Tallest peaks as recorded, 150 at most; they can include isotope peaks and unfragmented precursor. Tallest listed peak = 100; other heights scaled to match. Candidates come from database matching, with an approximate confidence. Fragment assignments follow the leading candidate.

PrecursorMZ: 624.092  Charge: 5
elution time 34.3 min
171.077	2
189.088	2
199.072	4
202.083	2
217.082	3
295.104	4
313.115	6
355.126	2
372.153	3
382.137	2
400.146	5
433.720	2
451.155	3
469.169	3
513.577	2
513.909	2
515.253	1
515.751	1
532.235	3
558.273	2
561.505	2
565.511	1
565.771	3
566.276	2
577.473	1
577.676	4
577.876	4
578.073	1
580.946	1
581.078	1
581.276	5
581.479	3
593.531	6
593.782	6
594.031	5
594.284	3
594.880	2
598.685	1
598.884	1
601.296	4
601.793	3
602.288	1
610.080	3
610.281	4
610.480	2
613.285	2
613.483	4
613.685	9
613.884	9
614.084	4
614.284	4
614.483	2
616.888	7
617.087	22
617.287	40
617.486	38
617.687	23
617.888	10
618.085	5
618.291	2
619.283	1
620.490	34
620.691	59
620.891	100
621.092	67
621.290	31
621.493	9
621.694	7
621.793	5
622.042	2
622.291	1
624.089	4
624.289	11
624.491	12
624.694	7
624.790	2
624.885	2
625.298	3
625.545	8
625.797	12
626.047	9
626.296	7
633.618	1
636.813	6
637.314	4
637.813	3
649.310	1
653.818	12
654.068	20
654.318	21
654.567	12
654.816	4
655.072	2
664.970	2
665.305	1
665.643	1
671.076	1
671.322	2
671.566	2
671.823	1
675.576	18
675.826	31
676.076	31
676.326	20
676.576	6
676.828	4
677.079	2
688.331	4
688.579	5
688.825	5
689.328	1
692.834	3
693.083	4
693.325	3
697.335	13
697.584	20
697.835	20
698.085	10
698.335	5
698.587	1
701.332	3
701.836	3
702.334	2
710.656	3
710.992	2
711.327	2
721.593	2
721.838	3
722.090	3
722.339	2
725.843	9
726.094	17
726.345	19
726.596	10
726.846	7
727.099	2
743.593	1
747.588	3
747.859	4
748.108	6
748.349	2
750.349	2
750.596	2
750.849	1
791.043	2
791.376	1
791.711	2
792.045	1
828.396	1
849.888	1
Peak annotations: [(620.89, "parent-NH3^5 13C"), (621.09, "parent-NH3^5 13C2"), (620.69, "parent-NH3^5"), (620.49, "parent-H2O^5"), (621.29, "parent-NH3^5 13C3"), (624.49, "parent^5 13C2"), (624.29, "parent^5 13C"), (624.69, "parent^5 13C3"), (313.12, "b3-H2O"), (636.81, "y11++"), (400.15, "b4-H2O"), (688.83, "b12++"), (637.31, "y11++ 13C"), (601.30, "y10++"), (624.09, "parent^5"), (199.07, "b2-H2O"), (701.84, "y12++ 13C"), (701.33, "y12++"), (565.77, "y9++"), (637.81, "y11++ 13C2"), (710.66, "y18+++"), (217.08, "b2"), (601.79, "y10++ 13C"), (692.83, "y12-NH3++"), (791.71, "y20+++ 13C2"), (189.09, "a2"), (664.97, "y17+++"), (513.58, "y13+++"), (710.99, "y18+++ 13C"), (791.04, "y20+++"), (702.33, "y12++ 13C2"), (711.33, "y18+++ 13C2"), (433.72, "y7++"), (513.91, "y13+++ 13C"), (566.28, "y9++ 13C"), (665.64, "y17+++ 13C2"), (791.38, "y20+++ 13C"), (792.05, "y20+++ 13C3"), (619.28, "y16+++"), (580.95, "y15+++"), (689.33, "b12++ 13C"), (665.31, "y17+++ 13C"), (515.25, "y8++"), (849.89, "b15-NH3++"), (515.75, "y8++ 13C")]
Peptide call: ESNSSLQLQHHDTTHEAATYGSMRPYR (confident)
Formula: C130H198N42O46S
Explained intensity: 37%

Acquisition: Source organism: Homo sapiens. Peptides were generated by digestion with trypsin. Peptide fragmentation: HCD.